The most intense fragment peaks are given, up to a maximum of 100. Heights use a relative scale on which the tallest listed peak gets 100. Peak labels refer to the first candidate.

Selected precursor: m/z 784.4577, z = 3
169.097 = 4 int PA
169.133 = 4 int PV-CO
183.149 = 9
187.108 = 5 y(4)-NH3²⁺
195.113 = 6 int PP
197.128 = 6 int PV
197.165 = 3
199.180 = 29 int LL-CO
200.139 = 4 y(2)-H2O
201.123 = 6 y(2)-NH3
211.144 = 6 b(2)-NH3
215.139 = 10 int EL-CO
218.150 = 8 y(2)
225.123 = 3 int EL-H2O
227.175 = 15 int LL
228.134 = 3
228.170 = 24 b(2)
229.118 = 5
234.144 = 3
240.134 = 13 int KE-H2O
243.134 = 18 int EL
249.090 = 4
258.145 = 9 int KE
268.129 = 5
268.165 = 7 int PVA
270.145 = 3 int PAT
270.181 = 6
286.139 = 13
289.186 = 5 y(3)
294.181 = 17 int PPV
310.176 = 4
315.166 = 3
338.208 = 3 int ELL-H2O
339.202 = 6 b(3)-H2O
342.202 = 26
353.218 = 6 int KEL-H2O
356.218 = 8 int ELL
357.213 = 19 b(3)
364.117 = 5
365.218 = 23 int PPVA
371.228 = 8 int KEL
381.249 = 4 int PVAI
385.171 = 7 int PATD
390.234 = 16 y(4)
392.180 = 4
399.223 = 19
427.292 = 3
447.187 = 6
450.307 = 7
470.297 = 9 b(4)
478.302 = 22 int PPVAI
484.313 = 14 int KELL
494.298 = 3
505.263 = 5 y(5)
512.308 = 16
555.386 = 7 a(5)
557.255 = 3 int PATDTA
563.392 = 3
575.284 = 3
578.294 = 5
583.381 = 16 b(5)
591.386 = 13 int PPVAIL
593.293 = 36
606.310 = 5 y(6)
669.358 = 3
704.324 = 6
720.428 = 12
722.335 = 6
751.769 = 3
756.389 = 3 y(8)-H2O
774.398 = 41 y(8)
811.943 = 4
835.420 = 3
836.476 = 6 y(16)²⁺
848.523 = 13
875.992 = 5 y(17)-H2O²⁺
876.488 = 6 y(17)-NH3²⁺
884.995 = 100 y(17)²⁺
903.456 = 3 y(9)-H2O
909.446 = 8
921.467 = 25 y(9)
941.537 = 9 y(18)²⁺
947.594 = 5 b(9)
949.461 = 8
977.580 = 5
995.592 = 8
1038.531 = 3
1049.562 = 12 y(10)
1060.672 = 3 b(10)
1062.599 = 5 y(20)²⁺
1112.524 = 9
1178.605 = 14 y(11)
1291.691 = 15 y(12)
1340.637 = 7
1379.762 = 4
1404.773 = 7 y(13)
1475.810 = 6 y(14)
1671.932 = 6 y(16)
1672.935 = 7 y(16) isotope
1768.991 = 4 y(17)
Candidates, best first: {"VKELLPPVAILEKFPATDTAAK": "99%"}
Modifications: none | Molecular formula: C110H183N25O31 | Cleavages seen: 17 of 21 | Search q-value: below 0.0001 | From protein: Phospho-2-dehydro-3-deoxyheptonate aldolase (aroG, B6ER72) | Species: Aliivibrio salmonicida | Observed mass: 2350.351 Da | Residues whose order the peaks leave open: V1-K2, P7-V8, P15-A16, A21-K22

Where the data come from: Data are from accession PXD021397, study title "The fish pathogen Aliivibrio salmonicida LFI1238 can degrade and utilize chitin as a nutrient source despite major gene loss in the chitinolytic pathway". The specimen is from Aliivibrio salmonicida LFI1238. Experimental condition: strain: LFI1238; medium: minimal medium with 1% beta-chitin as sole carbon source; time: mid-exponential phase. Proteins were digested with trypsin. Fragmentation: HCD; instrument: Q Exactive.